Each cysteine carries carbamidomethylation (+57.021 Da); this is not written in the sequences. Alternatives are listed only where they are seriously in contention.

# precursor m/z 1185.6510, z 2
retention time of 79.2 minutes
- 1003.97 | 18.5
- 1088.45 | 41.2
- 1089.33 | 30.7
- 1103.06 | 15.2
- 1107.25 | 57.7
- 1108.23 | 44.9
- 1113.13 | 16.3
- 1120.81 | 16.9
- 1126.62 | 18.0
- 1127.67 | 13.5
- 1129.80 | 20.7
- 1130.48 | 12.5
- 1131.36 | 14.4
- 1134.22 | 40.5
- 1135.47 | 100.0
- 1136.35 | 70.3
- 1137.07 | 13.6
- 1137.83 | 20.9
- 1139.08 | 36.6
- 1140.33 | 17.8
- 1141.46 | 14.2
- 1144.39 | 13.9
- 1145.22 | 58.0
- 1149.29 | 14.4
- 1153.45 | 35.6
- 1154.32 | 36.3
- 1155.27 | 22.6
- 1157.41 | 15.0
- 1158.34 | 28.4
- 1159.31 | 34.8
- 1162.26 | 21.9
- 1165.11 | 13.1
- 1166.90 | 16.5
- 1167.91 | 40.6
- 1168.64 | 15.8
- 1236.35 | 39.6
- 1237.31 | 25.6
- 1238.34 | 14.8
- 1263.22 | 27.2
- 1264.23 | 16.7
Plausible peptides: not identified

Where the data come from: The protease used was trypsin. Fragmentation was carried out by CID. Expect fragment mass errors of up to 0.5 m/z.